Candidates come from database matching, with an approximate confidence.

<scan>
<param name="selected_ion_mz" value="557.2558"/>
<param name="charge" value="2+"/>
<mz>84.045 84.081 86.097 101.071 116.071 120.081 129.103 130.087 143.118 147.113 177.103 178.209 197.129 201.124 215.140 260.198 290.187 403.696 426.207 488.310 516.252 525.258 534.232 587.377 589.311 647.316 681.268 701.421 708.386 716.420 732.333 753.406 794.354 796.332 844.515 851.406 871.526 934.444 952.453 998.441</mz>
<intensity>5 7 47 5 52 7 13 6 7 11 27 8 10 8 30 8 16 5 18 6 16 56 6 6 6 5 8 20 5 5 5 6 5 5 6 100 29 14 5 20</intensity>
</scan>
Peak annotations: [(851.406, "y(7)"), (86.097, "imm L/I"), (426.207, "y(7)(2+)"), (129.103, "y(1)-H2O"), (147.113, "y(1)"), (260.198, "y(2)"), (120.081, "imm F"), (84.081, "imm K-NH3"), (589.311, "y(5)"), (130.087, "y(1)-NH3")]
Plausible peptides:
#1 N[Deamidated]FDFN[Deamidated]N[Deamidated]VIK - secure, 98%
Molecular formula: C51H72N10O18
Precursor error: -5.0 ppm
Cleavages seen: 4 of 8
Measured neutral mass: 1112.497 Da

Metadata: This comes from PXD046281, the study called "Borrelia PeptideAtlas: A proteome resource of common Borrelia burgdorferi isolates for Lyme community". The sample was sourced from Borreliella burgdorferi. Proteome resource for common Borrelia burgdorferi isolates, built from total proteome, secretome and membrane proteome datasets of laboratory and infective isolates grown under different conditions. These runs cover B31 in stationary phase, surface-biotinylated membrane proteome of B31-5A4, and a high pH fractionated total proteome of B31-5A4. The sample: run type: fraction series; strain: B31-5A4; extract: total proteome, high pH reversed-phase fractionation; fraction: fraction 14.